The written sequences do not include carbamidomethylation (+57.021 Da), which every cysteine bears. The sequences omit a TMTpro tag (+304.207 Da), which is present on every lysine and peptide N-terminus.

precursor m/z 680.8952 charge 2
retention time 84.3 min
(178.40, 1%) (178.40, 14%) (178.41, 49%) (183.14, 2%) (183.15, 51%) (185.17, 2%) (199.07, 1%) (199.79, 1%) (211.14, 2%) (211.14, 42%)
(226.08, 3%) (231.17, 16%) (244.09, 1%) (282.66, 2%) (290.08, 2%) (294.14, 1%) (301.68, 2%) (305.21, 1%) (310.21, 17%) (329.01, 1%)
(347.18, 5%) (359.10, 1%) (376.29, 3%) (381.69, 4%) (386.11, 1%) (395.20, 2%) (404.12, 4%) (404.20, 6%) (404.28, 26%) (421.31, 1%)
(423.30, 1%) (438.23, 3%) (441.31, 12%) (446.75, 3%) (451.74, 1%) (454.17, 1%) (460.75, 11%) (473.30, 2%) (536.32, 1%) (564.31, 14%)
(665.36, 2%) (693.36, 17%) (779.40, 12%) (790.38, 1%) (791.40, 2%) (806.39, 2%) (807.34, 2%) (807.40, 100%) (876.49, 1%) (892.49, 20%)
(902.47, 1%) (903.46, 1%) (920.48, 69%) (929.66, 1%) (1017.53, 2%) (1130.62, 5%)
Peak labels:
807.40  b4
920.48  b5
183.15  internal IP-CO
211.14  internal IP
404.28  b1
892.49  a5
310.21  internal PIV
693.36  b3
231.17  y2
564.31  b2
779.40  a4
441.31  y4
1130.62  b7
404.12  internal CEN
226.08  internal EN-H2O
376.29  a1
1017.53  b6
290.08  internal CE
665.36  a3
305.21  cleaved tag
902.47  b5-H2O
903.46  b5-NH3
386.11  internal CEN-H2O
244.09  internal EN
790.38  b4-NH3
536.32  a2
423.30  y4-H2O
Potential peptides:
1. VCENIPIVL (very high, 99%)
Chemical formula: C55[13C]7H106N12[15N]2O17S | Monoisotopic mass: 1359.7757 Da | Mass error: +0.1 ppm | Organism: Homo sapiens | Neutral mass: 1359.776 Da | Termini: one end was not made by the enzyme

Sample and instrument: Sample origin: Homo sapiens. Cleavage enzyme: trypsin. Instrument: Orbitrap Fusion Lumos (fragmentation by HCD).